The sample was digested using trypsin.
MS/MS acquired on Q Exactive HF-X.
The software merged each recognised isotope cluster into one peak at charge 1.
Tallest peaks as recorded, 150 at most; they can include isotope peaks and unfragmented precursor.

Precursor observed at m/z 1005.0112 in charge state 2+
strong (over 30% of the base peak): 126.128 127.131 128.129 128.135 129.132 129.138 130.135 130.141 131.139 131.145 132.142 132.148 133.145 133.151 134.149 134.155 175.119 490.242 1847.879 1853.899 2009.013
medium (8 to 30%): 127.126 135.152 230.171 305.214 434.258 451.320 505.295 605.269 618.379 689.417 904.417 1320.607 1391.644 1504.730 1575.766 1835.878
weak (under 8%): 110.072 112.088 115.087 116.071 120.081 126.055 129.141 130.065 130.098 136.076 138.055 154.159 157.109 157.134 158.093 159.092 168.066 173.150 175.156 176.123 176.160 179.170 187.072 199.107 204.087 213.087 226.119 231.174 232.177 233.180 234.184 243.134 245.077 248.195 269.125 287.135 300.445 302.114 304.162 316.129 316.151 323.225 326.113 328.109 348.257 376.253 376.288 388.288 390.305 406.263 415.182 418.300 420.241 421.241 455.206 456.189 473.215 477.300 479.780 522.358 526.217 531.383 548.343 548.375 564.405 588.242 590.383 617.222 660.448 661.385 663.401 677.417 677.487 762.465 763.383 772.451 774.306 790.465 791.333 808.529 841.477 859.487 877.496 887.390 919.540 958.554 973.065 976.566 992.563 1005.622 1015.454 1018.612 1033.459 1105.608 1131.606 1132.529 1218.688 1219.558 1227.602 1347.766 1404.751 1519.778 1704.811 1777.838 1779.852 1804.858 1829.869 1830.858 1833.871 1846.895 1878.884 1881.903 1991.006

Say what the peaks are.
175.119 y1, 304.162 y2, 490.242 y3, 605.269 y4, 791.333 y6, 904.417 y7, 1033.459 y8, 1132.529 y9, 1219.558 y10, 1320.607 y11, 1391.644 y12, 1504.730 y13, 1575.766 y14, 434.258 b1, 505.295 b2, 618.379 b3, 689.417 b4, 790.465 b5, 877.496 b6, 976.566 b7, 1105.608 b8, 1218.688 b9, 1404.751 b11, 1519.778 b12, 157.109 y1-H2O, 158.093 y1-NH3, 287.135 y2-NH3, 473.215 y3-NH3, 588.242 y4-NH3, 774.306 y6-NH3, 887.390 y7-NH3, 1015.454 y8-H2O, 772.451 b5-H2O, 859.487 b6-H2O, 958.554 b7-H2O, 406.263 a1, 477.300 a2, 590.383 a3, 762.465 a5, 2009.013 p, 187.072 internal GE, 243.134 internal EL, 245.077 internal ED, 302.114 internal DW, 316.129 internal WE, 316.151 internal SVE, 415.182 internal LGED, 112.088 imm R-NH3, 159.092 imm W, 305.214 tag ion, 126.128 tag reporter, 127.126 tag reporter, 127.131 tag reporter, 128.129 tag reporter, 128.135 tag reporter, 129.132 tag reporter, 129.138 tag reporter, 129.141 tag reporter, 130.135 tag reporter, 130.141 tag reporter, 131.139 tag reporter, 131.145 tag reporter, 132.142 tag reporter, 132.148 tag reporter, 133.145 tag reporter, 133.151 tag reporter, 134.149 tag reporter, 134.155 tag reporter, 135.152 tag reporter, 176.123 y1 isotope

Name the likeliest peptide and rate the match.
1) (+304.21)-EAIATSVELGEDWER | confident

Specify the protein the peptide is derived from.
Spectrin alpha chain, erythrocytic 1 (SPTA1, P02549), residues 178 to 192.